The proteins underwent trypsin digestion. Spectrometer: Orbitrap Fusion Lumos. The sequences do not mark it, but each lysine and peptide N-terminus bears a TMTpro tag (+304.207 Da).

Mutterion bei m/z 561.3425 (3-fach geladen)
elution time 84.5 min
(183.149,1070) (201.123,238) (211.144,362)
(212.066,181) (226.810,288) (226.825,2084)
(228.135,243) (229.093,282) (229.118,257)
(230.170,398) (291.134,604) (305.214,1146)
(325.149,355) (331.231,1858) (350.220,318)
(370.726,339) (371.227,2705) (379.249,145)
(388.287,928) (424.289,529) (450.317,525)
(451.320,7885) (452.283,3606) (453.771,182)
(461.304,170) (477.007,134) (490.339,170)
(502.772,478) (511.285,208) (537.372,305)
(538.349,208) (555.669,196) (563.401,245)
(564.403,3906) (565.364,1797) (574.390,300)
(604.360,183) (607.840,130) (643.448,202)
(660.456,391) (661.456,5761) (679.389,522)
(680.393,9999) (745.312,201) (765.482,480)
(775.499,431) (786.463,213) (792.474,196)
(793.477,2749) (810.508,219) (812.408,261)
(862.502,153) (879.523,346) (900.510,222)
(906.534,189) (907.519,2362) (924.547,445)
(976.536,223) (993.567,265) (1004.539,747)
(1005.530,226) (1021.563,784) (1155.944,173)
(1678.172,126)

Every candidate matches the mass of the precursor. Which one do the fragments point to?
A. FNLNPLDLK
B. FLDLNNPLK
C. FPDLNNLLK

B
Matching the b and y ions to the spectrum gives 3 for A, 11 for B and 4 for C.

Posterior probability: 99%
Matched peaks: 451.32 [y1], 564.40 [y2], 661.46 [y3], 331.23 [y3^2], 775.50 [y4], 452.28 [b1], 565.36 [b2], 680.39 [b3], 793.48 [b4], 907.52 [b5], 1021.56 [b6], 643.45 [y3-H2O], 1004.54 [b6-NH3], 424.29 [a1], 537.37 [a2], 765.48 [a4], 879.52 [a5], 993.57 [a6], 555.67 [precursor-NH3^3], 183.15 [PL-CO internal], 201.12 [LD-CO internal], 211.14 [PL internal], 228.14 [LN internal], 229.09 [NN internal], 229.12 [LD internal], 305.21 [whole tag]